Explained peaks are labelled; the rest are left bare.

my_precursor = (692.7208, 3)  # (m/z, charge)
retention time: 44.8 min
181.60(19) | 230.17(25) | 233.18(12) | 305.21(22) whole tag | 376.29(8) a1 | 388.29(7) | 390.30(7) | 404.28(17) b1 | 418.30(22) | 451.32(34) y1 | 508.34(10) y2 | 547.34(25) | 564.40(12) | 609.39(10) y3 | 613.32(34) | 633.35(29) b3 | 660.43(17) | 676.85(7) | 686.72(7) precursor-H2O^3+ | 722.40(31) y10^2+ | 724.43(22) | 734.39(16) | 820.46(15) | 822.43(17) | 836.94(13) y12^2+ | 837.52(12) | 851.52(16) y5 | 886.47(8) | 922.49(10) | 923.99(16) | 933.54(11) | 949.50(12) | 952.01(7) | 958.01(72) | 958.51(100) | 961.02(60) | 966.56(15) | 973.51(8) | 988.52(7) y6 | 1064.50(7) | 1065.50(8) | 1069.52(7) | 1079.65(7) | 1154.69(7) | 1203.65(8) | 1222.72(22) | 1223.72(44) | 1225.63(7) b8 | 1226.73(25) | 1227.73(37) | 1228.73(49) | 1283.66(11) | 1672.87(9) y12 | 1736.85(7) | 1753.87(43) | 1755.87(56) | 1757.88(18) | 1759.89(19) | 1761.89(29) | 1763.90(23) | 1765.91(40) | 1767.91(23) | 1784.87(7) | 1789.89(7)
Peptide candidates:
#1 [+304.2071]-VNDTIQIDLETGK[+304.2071] plus a sodium ion in place of a proton (+21.982 Da), site not determined 0.90
From protein: Small ribosomal subunit protein eS4 (Rps4x, P62702)
Location: 156-168
Species: Mus musculus
Neutral mass: 2075.141 Da

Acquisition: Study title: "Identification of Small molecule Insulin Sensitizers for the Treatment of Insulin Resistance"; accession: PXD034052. Taxonomy: Mus musculus. Recorded for this sample: multiplex: pooled TMTpro-16plex channels of mixed experimental conditions. The enzyme used for digestion was trypsin. Instrument = Orbitrap Eclipse; fragmentation = HCD.